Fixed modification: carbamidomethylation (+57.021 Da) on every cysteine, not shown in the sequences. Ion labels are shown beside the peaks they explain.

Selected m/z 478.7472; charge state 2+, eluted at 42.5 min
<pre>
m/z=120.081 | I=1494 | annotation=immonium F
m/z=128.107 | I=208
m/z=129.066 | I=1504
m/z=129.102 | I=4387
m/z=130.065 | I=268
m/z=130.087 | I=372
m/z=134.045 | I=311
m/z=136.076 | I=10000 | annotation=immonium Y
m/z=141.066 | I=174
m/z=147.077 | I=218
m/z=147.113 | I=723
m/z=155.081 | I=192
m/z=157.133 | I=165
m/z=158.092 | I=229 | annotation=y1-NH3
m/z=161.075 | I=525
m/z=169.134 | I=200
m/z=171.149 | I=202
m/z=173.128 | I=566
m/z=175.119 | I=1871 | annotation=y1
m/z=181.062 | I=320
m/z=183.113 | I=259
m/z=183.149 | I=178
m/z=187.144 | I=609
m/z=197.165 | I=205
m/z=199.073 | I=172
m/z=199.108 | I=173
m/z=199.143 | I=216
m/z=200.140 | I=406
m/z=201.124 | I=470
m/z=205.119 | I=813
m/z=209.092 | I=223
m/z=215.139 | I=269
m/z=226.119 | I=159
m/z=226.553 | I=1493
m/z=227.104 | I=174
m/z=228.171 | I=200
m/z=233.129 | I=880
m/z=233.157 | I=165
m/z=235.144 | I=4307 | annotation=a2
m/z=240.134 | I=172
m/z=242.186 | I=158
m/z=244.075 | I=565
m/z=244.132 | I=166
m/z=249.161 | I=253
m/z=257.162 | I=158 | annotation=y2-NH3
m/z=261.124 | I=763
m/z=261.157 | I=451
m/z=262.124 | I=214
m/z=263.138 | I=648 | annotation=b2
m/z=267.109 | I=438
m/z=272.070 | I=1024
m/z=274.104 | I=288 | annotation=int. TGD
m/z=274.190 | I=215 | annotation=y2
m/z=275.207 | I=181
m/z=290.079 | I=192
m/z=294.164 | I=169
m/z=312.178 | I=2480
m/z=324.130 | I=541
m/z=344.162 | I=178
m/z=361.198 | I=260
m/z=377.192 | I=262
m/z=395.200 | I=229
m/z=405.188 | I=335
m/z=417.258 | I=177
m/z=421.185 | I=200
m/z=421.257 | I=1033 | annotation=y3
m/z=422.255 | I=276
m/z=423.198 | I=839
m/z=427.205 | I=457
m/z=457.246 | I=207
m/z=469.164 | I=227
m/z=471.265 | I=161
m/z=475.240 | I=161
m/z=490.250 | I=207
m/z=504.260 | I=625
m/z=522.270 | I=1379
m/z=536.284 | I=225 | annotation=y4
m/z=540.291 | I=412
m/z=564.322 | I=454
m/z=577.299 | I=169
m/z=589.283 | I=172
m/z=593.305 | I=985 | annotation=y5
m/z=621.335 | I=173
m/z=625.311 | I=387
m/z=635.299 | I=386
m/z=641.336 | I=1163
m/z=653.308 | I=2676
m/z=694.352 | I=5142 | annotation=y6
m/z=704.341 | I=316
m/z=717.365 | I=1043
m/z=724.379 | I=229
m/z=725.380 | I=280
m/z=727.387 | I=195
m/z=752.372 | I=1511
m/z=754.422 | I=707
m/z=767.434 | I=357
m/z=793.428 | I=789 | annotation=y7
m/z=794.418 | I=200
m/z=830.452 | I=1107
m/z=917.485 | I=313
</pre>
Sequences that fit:
1. YVTGDFVR	very high
PTMs: none
Share of listed intensity explained: 39%
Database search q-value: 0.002
Source protein: Phosphomannomutase (Ferpe_1295, H9UCY0)
Location: 404-411
Protein's organism: Fervidobacterium pennivorans
Measured neutral mass: 955.480 Da
Specificity: one end was not made by the enzyme
Stretches of unproven order: none

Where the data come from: The sample material stems from Fervidobacterium pennivorans DSM 9078. Conditions of this sample: strain: DSM 9078; genome: CP003260. Peptides were generated by digestion with trypsin. Instrument = Orbitrap Exploris 480.